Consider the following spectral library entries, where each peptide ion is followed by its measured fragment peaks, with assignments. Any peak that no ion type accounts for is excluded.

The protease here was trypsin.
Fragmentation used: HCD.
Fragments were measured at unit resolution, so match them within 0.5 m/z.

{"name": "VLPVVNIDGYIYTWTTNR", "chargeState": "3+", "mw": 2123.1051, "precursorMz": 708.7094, "ms2": [[159.01, 26, "imm. W"], [174.98, 11, "y1"], [185.16, 33, "a2"], [390.08, 20, "y3"], [491.16, 58, "y4"], [677.27, 51, "y5"], [678.29, 14, "y5 isotope"], [695.25, 27, "y11++"], [761.23, 14, "y6-NH3"], [778.37, 76, "y6"], [779.30, 16, "y6 isotope"], [858.33, 15, "y14++"], [907.48, 10, "b9"], [923.32, 25, "y7-H2O"], [941.36, 100, "y7"], [942.41, 34, "y7 isotope"], [1054.43, 33, "y8"], [1217.54, 11, "y9"]]}
Confidence in the match: firm